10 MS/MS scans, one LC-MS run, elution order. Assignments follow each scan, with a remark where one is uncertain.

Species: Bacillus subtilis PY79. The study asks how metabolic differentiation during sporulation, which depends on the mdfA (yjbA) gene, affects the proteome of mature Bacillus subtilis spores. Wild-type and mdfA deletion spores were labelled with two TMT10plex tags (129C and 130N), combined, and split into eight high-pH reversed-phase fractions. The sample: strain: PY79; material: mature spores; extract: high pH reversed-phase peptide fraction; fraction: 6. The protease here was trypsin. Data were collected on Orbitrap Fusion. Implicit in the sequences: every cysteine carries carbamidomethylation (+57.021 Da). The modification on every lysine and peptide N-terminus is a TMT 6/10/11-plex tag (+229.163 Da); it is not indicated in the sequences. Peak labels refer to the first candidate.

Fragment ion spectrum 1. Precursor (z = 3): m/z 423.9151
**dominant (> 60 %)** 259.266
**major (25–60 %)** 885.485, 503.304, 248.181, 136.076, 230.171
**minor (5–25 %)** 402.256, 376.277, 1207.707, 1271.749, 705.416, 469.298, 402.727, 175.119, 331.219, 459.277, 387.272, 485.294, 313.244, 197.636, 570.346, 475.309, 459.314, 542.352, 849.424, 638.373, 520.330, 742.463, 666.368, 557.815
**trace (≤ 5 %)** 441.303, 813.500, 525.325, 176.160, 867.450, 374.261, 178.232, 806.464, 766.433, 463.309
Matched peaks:
503.304 b3
230.171 whole tag
402.256 b2
376.277 y1
331.219 b1
485.294 b3-H2O
475.309 a3
459.314 y2-CH4SO
374.261 a2
Candidates:
#1 TATMLM(+15.99)K - about even, 40%
#2 TATM(+15.99)LMK - less likely, 5%
#3 none of these - about even, 55%
Too few site-determining ions to place the modification firmly.

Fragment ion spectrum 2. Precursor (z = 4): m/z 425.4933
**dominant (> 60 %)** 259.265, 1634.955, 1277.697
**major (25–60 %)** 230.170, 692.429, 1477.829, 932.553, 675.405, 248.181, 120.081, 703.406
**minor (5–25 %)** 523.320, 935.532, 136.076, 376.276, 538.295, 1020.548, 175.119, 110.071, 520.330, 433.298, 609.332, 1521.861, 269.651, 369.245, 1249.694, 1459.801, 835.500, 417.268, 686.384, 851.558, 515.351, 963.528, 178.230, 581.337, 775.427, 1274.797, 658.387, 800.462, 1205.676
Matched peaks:
230.170 whole tag
932.553 y6-CH4SO
703.406 b4
523.320 b3-NH3
935.532 a6
136.076 imm Y
376.276 y1
1020.548 b7
1249.694 y9-CH4SO
835.500 y5-CH4SO
686.384 b4-NH3
515.351 y2-NH3
963.528 b6
800.462 b5
Candidates:
#1 RPGYPYGM(+15.99)RK - highly likely, 90%

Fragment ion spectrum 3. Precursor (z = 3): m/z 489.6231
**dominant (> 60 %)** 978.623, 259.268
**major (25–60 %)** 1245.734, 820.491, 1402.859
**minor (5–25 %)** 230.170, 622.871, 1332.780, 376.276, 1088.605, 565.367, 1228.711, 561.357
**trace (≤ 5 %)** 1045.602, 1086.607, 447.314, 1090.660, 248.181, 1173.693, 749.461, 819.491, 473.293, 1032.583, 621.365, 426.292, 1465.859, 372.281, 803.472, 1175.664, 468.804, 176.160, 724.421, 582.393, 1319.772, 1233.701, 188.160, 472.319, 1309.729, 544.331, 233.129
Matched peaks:
230.170 whole tag
376.276 y1
561.357 y3
447.314 y2
1090.660 y7
426.292 b2-CH4SO
724.421 y4
582.393 b3-CH4SO
544.331 y3-NH3
Candidates:
#1 M(+15.99)LRPYNAK - highly likely, 90%

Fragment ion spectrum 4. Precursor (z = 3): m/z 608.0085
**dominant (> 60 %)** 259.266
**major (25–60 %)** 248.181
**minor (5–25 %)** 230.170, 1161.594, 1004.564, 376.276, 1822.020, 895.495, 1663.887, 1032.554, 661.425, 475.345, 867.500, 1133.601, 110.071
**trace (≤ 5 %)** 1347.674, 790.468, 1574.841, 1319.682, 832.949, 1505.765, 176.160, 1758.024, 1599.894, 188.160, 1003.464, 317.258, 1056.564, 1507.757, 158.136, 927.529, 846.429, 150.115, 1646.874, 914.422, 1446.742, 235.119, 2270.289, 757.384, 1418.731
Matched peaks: none
Candidates: unknown

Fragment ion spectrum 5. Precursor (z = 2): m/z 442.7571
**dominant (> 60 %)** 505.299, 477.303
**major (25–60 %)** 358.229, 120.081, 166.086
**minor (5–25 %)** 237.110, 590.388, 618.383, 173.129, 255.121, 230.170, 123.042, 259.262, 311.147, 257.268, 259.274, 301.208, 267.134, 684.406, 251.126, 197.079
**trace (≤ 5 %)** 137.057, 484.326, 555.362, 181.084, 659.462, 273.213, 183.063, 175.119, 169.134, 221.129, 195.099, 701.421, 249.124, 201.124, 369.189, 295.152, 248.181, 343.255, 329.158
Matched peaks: none
Candidates: no confident match

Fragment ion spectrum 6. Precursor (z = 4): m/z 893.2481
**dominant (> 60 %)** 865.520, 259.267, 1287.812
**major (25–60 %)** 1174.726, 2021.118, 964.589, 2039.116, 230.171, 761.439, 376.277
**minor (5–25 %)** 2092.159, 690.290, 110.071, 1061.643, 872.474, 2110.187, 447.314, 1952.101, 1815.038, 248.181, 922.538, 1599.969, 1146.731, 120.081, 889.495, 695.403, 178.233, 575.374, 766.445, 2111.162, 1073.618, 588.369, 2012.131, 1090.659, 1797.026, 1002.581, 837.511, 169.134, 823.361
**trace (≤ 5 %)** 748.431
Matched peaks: none
Candidates: no reliable match
Several fragments fit a peptide of similar m/z: KYDVPLLPVDSEHSAIFQALQGEQAK (4+), giving y1 376.277, y2 447.314, y3 575.374, y5 761.439, b3 865.520, y6 889.495, b4 964.589, y7 1002.581, b5 1061.643, y8 1073.618, b6 1174.726, b7 1287.812, b12 1815.038, b13 1952.101, b14 2039.116

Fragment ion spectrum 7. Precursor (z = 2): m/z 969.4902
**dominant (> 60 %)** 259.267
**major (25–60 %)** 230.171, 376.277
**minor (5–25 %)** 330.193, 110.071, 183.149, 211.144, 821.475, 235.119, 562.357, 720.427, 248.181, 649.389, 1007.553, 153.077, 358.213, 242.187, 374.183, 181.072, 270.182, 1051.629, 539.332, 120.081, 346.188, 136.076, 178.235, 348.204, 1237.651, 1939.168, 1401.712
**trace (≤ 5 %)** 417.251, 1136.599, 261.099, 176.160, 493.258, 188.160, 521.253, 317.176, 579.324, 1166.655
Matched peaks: none
Candidates: unknown

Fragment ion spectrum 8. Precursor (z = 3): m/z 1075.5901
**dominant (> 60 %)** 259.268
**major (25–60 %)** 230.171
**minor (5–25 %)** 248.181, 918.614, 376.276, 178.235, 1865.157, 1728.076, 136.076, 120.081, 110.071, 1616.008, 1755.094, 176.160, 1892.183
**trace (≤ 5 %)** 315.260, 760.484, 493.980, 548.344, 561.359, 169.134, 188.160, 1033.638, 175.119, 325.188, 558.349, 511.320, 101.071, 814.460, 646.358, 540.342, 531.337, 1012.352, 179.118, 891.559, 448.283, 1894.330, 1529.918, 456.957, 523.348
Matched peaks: none
Candidates: unidentified

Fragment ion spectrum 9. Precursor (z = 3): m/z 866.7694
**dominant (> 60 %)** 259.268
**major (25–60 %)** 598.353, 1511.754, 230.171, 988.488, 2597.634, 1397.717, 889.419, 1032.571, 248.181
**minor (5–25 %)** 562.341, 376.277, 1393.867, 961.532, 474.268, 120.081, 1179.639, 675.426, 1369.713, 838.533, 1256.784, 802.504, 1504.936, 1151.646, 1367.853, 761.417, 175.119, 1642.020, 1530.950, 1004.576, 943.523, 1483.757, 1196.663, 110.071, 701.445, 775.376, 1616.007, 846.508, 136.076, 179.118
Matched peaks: none
Candidates: unassigned

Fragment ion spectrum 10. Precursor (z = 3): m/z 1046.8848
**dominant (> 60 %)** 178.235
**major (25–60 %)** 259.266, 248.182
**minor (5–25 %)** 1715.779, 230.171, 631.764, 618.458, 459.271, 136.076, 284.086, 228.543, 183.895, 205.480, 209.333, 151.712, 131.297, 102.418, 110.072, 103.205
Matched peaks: none
Candidates: unidentified